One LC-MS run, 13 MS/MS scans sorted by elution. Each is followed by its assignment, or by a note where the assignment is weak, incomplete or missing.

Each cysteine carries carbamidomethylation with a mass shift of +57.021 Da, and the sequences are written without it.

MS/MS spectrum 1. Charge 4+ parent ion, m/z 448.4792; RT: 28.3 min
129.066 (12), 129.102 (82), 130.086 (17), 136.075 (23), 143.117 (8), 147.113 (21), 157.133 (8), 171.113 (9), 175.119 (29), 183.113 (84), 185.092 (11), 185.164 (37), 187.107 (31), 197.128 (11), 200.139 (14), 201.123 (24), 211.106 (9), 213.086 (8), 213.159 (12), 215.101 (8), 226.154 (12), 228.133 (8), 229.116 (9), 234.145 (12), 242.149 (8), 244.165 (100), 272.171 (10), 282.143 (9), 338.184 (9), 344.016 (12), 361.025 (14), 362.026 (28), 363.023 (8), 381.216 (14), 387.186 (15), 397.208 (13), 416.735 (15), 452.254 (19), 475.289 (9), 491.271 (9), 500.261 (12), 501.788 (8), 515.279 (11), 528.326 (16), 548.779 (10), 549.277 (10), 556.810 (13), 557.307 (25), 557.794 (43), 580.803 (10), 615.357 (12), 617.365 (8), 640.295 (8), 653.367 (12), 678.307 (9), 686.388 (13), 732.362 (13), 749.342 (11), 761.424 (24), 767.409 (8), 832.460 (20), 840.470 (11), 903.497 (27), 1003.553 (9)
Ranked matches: {"IDVEGHHYGPASPQRK": "fairly confident"}
Error: +1.0 ppm; Explained intensity: 22%; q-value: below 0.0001; Protein's organism: Homo sapiens; Observed mass: 1789.888 Da; Order taken from the database: I1-D2, E4-Y8, G9-P10, P13-R15
Peak identities:
129.102 y1-H2O
130.086 y1-NH3
136.075 immonium Y
147.113 y1
201.123 a2
211.106 b2-H2O
229.116 b2
528.326 y4
615.357 y5
686.388 y6
732.362 y13^2
840.470 y8

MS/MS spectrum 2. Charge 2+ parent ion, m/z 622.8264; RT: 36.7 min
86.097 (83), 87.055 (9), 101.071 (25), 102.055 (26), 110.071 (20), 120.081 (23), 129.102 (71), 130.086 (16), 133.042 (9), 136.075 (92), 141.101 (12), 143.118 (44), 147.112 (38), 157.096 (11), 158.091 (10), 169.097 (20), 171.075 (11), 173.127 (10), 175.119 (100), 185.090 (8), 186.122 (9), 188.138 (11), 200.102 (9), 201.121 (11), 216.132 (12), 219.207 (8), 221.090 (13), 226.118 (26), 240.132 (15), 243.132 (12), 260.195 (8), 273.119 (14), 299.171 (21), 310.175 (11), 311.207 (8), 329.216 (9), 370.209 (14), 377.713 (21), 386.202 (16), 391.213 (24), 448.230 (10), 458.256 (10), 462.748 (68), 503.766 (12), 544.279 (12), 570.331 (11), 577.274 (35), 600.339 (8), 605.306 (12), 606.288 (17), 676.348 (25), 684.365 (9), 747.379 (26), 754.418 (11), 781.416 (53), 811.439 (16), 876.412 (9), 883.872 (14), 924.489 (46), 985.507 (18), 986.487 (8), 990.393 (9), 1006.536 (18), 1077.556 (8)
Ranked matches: unassigned
Observed mass: 1243.638 Da

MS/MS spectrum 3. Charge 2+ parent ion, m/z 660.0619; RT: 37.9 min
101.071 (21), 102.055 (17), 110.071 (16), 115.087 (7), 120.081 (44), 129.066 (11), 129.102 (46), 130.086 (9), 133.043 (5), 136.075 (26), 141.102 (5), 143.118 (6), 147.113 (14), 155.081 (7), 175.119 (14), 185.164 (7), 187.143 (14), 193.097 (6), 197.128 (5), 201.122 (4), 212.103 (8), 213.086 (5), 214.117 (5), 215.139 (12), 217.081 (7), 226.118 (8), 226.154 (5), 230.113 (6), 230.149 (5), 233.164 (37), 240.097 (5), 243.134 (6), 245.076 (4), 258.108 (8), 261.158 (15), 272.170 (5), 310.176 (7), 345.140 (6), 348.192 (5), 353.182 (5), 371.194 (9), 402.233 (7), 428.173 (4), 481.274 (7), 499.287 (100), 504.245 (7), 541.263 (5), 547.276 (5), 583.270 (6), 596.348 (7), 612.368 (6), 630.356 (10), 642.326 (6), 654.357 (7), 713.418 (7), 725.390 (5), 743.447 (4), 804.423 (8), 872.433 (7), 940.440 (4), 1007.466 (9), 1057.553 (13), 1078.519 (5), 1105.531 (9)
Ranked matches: no confident match
Observed mass: 1318.109 Da

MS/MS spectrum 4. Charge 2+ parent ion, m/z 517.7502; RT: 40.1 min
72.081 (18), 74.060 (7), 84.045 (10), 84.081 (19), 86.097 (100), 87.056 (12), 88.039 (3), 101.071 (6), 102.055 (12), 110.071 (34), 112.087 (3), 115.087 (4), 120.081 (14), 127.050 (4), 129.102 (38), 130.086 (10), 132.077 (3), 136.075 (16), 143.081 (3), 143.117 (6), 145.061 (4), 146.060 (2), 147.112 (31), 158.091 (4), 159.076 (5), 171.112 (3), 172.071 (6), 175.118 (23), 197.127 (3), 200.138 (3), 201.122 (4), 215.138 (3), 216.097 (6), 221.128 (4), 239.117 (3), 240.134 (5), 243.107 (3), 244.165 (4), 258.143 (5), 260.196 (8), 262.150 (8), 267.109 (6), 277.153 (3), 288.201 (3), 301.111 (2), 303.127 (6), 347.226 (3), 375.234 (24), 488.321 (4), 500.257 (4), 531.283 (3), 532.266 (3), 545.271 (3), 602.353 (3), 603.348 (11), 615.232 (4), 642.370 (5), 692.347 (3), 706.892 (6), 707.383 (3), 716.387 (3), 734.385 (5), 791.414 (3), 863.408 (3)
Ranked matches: {"GNEMSEVLR": "tentative"}
Observed mass: 1033.486 Da
Peak identities:
72.081 immonium V
84.045 immonium E-H2O
86.097 immonium L/I
87.056 immonium N
102.055 immonium E
112.087 immonium R-NH3
158.091 y1-NH3
172.071 b2
175.118 y1
288.201 y2
301.111 b3
603.348 y5
716.387 y6-H2O
734.385 y6

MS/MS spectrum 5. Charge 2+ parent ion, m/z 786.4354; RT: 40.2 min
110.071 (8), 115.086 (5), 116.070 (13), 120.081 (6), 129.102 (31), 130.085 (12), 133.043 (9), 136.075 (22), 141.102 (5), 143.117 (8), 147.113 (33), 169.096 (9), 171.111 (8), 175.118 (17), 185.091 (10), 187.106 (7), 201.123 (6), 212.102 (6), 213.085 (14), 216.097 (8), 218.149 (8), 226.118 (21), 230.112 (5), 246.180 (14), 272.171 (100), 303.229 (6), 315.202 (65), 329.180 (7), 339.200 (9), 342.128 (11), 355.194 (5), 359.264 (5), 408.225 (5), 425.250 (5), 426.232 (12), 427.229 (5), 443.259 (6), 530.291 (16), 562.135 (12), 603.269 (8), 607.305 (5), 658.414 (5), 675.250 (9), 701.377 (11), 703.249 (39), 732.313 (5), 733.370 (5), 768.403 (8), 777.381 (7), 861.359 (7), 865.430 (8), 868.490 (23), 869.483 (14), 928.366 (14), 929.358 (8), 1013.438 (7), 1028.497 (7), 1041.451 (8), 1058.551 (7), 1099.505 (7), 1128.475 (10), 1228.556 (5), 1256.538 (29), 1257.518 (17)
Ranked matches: {"GITEQQKEGLEIVK": "leaning"}
Observed mass: 1570.856 Da
Peak identities:
129.102 y1-H2O
130.085 y1-NH3
143.117 a2
147.113 y1
171.111 b2
246.180 y2
359.264 y3
607.305 b11^2
658.414 y6
701.377 y12^2
768.403 b7-NH3

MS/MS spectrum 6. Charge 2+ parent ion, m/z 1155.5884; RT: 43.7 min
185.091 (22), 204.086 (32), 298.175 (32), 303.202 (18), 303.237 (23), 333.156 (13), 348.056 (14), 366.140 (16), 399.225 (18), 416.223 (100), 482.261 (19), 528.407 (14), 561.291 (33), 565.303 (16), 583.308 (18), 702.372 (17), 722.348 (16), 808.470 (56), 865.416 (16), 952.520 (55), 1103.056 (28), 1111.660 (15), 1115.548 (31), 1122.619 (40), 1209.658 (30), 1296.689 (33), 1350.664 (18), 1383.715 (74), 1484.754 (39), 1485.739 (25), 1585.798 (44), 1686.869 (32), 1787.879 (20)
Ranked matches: no confident match
Observed mass: 2309.162 Da

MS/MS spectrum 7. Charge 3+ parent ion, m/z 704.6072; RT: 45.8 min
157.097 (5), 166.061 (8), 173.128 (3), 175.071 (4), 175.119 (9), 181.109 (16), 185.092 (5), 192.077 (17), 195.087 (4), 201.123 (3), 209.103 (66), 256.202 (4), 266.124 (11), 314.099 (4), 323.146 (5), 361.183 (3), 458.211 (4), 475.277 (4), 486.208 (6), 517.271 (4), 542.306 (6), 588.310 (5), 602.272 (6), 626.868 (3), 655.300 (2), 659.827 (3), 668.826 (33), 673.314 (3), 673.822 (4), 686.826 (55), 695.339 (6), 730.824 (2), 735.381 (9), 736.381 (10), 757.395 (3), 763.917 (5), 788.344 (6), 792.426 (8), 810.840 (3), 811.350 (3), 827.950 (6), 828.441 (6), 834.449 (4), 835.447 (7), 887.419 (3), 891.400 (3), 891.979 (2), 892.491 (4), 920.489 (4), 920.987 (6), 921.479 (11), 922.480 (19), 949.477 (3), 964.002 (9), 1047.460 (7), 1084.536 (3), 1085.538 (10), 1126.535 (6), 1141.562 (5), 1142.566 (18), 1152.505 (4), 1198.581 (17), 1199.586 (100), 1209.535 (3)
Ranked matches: {"DSECCGDQLCVWGHCTK": "fairly confident"}
Error: +1.5 ppm; Explained intensity: 4%; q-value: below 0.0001; Protein's organism: Homo sapiens; Observed mass: 2110.800 Da; Order taken from the database: D1-C4, G6-C10, G13-K17
Peak identities:
175.071 a2
314.099 b3-H2O
602.272 y5
730.824 y12^2
788.344 y6
810.840 y13^2
887.419 y7

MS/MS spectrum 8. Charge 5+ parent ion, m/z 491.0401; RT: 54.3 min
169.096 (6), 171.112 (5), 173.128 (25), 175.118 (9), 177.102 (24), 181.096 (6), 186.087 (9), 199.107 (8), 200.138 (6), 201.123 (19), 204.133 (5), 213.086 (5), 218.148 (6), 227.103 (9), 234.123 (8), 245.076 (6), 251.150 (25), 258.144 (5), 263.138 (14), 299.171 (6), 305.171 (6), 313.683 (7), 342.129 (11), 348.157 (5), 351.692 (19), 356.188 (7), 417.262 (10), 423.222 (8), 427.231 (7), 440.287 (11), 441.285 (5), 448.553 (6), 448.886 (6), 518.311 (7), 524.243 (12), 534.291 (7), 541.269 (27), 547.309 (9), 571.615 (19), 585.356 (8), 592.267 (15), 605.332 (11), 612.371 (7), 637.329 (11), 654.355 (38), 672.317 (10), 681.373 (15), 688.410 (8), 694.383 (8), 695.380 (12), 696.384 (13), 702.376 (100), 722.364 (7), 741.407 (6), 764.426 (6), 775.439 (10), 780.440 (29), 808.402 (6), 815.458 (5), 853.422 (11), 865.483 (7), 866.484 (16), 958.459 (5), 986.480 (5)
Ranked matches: {"LHPEDFPEEDKKTYGEIFEK": "fairly confident"}
Error: -0.0 ppm; Explained intensity: 11%; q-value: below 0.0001; Protein's organism: Homo sapiens; Observed mass: 2450.164 Da; Order taken from the database: L1-H2, P3-D5, P7-K12, T13-Y14, G15-I17, F18-K20
Peak identities:
251.150 b2
258.144 y2-H2O
423.222 y3
571.615 y14^3
592.267 b5
722.364 y6
986.480 y8

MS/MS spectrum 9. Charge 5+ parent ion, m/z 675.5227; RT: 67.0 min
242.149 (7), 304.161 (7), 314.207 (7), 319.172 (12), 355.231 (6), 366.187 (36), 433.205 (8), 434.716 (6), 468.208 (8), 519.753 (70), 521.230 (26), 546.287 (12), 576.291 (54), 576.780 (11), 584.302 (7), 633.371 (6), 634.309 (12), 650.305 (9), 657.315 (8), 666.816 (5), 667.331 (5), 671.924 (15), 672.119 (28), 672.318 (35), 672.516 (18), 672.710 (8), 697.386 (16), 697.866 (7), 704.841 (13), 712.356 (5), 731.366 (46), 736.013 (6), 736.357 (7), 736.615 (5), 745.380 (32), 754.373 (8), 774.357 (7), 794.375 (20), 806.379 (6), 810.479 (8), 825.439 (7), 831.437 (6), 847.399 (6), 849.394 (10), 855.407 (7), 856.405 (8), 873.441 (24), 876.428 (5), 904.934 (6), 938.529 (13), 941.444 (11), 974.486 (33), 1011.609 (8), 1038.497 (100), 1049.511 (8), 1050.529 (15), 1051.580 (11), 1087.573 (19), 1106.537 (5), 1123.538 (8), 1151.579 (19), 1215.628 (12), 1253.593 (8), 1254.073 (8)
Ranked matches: {"EACAHLRDPECLLVATDRDPWHPLSDGSR": "fairly confident"}
Error: +1.3 ppm; Explained intensity: 28%; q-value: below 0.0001; Protein's organism: Homo sapiens; Observed mass: 3372.577 Da; Order taken from the database: E1-L13, A15-W21, S25-D26, G27-R29
Peak identities:
319.172 y3
366.187 y7^2
434.716 y8^2
468.208 b8-H2O^2
521.230 y5
634.309 y6
671.924 precursor-H2O^5
672.119 precursor-NH3^5
672.318 precursor-NH3^5 M+1
672.516 precursor-NH3^5 M+2
731.366 y7
774.357 b13-H2O^2
855.407 y15^2
904.934 y16^2
1253.593 b21^2

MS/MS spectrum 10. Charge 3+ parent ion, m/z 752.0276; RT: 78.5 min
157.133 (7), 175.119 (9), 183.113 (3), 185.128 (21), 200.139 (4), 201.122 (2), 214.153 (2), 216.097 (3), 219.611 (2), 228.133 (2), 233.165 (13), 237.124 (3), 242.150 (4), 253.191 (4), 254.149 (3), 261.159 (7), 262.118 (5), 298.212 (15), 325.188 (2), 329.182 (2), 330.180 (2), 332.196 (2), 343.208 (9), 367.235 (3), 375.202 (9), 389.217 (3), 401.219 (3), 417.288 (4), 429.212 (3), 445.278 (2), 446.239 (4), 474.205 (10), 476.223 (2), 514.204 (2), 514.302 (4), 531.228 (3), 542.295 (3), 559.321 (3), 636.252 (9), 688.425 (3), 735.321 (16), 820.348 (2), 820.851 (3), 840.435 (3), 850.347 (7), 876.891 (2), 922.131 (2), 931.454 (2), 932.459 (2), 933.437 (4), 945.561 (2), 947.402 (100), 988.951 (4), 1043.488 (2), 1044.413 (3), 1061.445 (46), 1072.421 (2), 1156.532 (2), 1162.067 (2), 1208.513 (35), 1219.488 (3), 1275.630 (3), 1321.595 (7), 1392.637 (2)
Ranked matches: {"FLQLLCEGHNSDFQNYLR": "fairly confident"}
Error: -1.2 ppm; Explained intensity: 11%; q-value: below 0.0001; Protein's organism: Homo sapiens; Observed mass: 2253.061 Da; Order taken from the database: F1-L2, C6-H9, N10-D12, F13-L17
Peak identities:
175.119 y1
233.165 a2
261.159 b2
389.217 b3
820.348 y13^2
820.851 y13^2 M+1
840.435 y6
876.891 y14^2
933.437 y15^2
988.951 y16-NH3^2
1156.532 y9

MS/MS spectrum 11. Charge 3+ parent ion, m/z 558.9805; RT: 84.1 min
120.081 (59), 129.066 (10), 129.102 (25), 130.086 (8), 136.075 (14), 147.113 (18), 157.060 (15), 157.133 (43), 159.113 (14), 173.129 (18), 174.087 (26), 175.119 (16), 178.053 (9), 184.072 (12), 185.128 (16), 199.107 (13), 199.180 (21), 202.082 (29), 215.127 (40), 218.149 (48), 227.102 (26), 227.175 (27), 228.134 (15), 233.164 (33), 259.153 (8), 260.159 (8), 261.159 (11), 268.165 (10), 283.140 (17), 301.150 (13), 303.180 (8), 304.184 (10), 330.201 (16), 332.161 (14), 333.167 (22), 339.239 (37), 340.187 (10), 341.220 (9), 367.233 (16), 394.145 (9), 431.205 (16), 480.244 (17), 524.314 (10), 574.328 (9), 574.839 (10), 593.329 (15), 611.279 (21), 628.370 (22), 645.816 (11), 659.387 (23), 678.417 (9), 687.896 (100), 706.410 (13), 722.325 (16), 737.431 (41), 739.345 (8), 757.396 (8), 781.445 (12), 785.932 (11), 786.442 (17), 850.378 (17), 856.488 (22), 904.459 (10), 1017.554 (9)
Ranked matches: {"NSVGGLLLFDITNRR": "fairly confident"}
Error: -1.0 ppm; Explained intensity: 32%; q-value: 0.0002; Protein's organism: Homo sapiens; Observed mass: 1673.920 Da; Order taken from the database: N1-S2, G4-L6, L7-D10, I11-R14
Peak identities:
120.081 immonium F
174.087 a2
175.119 y1
184.072 b2-H2O
202.082 b2
228.134 internal GGL
283.140 b3-H2O
301.150 b3
330.201 y5^2
341.220 internal GGLL
574.328 y9^2
687.896 y12^2
737.431 y13^2
757.396 y6-NH3
904.459 y7-NH3
1017.554 y8-NH3

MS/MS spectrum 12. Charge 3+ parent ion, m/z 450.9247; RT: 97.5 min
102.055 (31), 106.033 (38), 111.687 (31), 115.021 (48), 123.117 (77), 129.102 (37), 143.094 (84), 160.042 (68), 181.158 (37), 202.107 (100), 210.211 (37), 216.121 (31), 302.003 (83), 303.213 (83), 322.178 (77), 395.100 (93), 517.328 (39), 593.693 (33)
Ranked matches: unassigned
Observed mass: 1349.752 Da

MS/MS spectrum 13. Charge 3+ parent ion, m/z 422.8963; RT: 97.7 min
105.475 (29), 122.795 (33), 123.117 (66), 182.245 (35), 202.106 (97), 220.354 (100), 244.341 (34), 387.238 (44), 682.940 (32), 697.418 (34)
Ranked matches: unidentified
Observed mass: 1265.667 Da

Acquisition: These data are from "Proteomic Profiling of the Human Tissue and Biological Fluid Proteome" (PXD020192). The sample comes from Homo sapiens. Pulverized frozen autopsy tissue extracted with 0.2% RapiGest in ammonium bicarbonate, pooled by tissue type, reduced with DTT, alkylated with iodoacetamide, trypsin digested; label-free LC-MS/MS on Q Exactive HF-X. The sample: material: frontal cortex; clinical group: normal. The protease used was trypsin. Fragmentation was carried out by HCD.